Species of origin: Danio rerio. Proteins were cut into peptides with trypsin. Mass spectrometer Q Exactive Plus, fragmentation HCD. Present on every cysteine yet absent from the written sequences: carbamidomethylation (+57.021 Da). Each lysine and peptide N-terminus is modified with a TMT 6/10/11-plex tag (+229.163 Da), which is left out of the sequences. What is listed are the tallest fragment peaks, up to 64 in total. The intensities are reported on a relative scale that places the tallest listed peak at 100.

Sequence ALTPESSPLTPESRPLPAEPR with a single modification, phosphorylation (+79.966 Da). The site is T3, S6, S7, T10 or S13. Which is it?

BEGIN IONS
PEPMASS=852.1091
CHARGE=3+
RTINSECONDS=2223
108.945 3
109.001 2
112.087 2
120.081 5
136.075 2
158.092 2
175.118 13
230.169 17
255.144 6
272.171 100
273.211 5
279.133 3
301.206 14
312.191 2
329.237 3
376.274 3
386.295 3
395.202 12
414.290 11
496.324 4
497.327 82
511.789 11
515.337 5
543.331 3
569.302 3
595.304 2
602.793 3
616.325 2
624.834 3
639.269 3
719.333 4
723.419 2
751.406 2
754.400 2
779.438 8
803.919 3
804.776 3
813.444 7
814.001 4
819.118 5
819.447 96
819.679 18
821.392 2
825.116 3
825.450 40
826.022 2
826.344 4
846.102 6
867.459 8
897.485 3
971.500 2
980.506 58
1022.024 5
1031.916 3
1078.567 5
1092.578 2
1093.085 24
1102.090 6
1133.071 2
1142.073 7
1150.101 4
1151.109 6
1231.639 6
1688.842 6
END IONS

It is T3, and not S6, that fits b3 at 595.304, y16 2+ at 867.459 and y18 2+ at 980.506. There is a fit between b3 at 595.304, y16 2+ at 867.459 and y18 2+ at 980.506 and T3, and none between b3 at 595.304, y16 2+ at 867.459 and y18 2+ at 980.506 and S7. Agreement with b3 at 595.304, y16 2+ at 867.459 and y18 2+ at 980.506 is found for T3 but not for T10. So it is T3: ALT[+79.9663]PESSPLTPESRPLPAEPR.

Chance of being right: 99%
Ion assignments: 112.09 [imm. R-NH3], 158.09 [y1-NH3], 175.12 [y1], 230.17 [tag ion], 255.14 [y2-NH3], 272.17 [y2], 273.21 [a1], 301.21 [b1], 312.19 [internal PLT], 386.30 [a2], 414.29 [b2], 497.33 [b3-H3PO4], 511.79 [y9 2+], 569.30 [y5], 595.30 [b3], 616.33 [y11-NH3 2+], 624.83 [y11 2+], 723.42 [b5-H3PO4], 779.44 [y7], 819.45 [prec-H3PO4 3+], 821.39 [b5], 846.10 [prec-H2O 3+], 867.46 [y16 2+], 897.49 [b7-H3PO4], 971.50 [y18-H2O 2+], 980.51 [y18 2+], 1022.02 [y19-H3PO4 2+], 1078.57 [y20-H3PO4 2+], 1093.09 [b19-H3PO4 2+], 1133.07 [b19-H2O 2+], 1142.07 [b19 2+], 1231.64 [y11-NH3]